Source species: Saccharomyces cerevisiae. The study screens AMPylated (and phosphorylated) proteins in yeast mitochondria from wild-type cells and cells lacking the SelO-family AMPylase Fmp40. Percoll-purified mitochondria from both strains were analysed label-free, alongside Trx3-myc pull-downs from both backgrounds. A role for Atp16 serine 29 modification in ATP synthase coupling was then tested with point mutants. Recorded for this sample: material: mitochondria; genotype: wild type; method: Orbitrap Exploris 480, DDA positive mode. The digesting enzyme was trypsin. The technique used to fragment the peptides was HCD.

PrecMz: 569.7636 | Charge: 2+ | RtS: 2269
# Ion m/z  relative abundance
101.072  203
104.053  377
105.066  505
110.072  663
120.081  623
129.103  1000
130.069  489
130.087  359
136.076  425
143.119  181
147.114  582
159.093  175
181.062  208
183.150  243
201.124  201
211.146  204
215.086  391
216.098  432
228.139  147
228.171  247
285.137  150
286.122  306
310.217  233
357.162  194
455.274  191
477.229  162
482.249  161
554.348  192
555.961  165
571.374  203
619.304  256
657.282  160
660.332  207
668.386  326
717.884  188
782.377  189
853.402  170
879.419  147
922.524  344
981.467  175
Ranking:
- [Delta:H(2)C(2)]-MGAAYHFMGK (80%)
- something else (20%)
Neutral mass: 1137.513 Da
Matched peaks: 147.11: y1+; 482.25: y4+; 619.30: y5+; 782.38: y6+; 853.40: y7+; 981.47: y9+; 215.09: b2+; 286.12: b3+; 357.16: b4+; 657.28: b6+; 129.10: y1-H2O+; 130.09: y1-NH3+; 130.07: a1+; 285.14: int HF; 104.05: immonium M; 110.07: immonium H; 120.08: immonium F; 136.08: immonium Y